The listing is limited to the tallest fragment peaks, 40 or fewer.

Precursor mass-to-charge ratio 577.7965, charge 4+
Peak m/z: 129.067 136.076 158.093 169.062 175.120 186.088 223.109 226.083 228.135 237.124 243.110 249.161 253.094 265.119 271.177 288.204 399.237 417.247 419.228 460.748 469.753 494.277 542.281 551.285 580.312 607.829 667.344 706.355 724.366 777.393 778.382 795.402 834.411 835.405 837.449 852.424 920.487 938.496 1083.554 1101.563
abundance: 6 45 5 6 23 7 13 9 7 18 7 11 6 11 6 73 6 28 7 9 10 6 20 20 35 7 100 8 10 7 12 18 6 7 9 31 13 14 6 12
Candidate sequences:
#1 KLHDETLTYLNQGQSYEIR	secure
Theoretical neutral mass: 2307.1495 Da
Matched intensity: 93%
Cleavages seen: 13 of 18
Precursor neutral mass: 2307.157 Da
Ions assigned: y(5) at 667.344, y(2) at 288.204, immonium Y at 136.076, y(4) at 580.312, y(7) at 852.424, y(3) at 417.247, y(1) at 175.120, b(9)-H2O^2 at 542.281, b(9)^2 at 551.285, y(6) at 795.402, internal TY-CO at 237.124, b(8) at 938.496, b(8)-H2O at 920.487, b(9) at 1101.563, y(6)-NH3 at 778.382, internal TY at 265.119, b(6) at 724.366, b(8)^2 at 469.753, b(8)-H2O^2 at 460.748, b(7) at 837.449, b(6)-H2O at 706.355, internal QG at 186.088, y(7)-NH3 at 835.405, internal LN at 228.135, internal NQ at 243.110, b(7)^2 at 419.228, y(6)-H2O at 777.393, b(10)^2 at 607.829, y(7)-H2O at 834.411, y(2)-NH3 at 271.177, y(3)-H2O at 399.237, b(4) at 494.277, internal HD at 253.094, b(9)-H2O at 1083.554, y(1)-NH3 at 158.093

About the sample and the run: organism=Homo sapiens. Tandem mass spectra were obtained by HCD.